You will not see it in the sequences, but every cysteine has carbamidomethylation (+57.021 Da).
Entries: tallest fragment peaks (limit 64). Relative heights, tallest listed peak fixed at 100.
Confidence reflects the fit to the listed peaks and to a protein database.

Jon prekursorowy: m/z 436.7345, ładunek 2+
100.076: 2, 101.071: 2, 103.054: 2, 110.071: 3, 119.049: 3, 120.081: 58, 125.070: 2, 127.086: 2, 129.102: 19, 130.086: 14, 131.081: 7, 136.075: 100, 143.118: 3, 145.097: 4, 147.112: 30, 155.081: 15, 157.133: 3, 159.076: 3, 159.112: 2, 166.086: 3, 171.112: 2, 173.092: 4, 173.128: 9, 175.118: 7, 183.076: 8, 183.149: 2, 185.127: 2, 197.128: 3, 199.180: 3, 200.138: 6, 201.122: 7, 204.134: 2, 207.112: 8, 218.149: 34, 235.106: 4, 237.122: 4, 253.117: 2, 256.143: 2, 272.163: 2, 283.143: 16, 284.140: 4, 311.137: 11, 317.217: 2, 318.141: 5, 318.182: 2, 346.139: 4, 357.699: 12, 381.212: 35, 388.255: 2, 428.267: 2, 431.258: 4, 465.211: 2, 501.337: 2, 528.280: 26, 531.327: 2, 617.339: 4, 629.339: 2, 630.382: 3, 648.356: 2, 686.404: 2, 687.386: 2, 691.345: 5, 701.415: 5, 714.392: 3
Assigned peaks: y1 +K at 147.112 | y2 +G at 204.134 | y4 +IN at 431.258 | y5 +W at 617.339 | y6 +P at 714.392 | y6^2 at 357.699 | b2 +SA at 159.076 | y1-H2O at 129.102 | y1-NH3 at 130.086 | a2 at 131.081
Top candidate: SAPWINGK
Confidence in the match: highly likely
Alternatives: none close
Modified residues: none
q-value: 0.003
Observed mass: 871.454 Da
Specificity: one end was not made by the enzyme

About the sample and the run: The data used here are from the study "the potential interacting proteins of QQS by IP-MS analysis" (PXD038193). Sample species: Arabidopsis thaliana. Sample conditions: material: anthers; time: flower stage 12-15; genotype: QQS overexpression (35S:QQS-Flag); extract: anti-FLAG immunoprecipitation. Digestion was done with trypsin. MS2 spectra: HCD, acquired on LTQ.